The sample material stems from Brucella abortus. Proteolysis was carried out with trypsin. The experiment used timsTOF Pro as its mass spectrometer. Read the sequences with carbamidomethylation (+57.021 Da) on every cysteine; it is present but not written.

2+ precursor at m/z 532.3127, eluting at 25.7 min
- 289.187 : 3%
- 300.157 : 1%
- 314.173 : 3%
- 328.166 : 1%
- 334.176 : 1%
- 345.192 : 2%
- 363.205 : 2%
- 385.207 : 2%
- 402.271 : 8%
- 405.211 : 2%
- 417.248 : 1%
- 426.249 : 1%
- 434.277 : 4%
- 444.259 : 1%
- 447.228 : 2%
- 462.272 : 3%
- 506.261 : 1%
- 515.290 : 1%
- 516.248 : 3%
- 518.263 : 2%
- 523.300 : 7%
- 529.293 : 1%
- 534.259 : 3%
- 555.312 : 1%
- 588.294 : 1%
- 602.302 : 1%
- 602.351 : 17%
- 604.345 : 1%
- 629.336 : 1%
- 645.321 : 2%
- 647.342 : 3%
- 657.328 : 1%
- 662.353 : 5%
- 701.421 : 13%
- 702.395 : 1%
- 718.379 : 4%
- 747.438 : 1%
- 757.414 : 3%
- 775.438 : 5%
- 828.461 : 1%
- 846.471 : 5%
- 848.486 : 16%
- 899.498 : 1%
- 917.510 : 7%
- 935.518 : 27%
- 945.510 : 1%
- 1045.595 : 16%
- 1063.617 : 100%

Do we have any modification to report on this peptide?
Modifications to report: none.

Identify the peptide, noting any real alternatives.
KSFVAELAAK
Confidence in the match: 99%

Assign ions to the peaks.
prec = 1063.617, y9 = 935.518, y6 = 602.351, y8 = 848.486, y7 = 701.421, y4 = 402.271, prec-18^2 = 523.300, b9 = 917.510, b6 = 662.353, b8 = 846.471, b7 = 775.438, a4 = 434.277, y3 = 289.187, b4 = 462.272, int AEL = 314.173, int AELA = 385.207, b3 = 363.205, b3-18 = 345.192, int SFVA = 405.211, b6-17 = 645.321, b8-18 = 828.461, a7 = 747.438, b4-18 = 444.259, b9-18 = 899.498, int SFV = 334.176, int VAE = 300.157

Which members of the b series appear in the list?
b3, b4, b6, b7, b8 and b9.

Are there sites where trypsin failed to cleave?
1, located after K1.

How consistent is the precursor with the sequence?
Computed m/z 532.3109, giving +3.3 ppm error.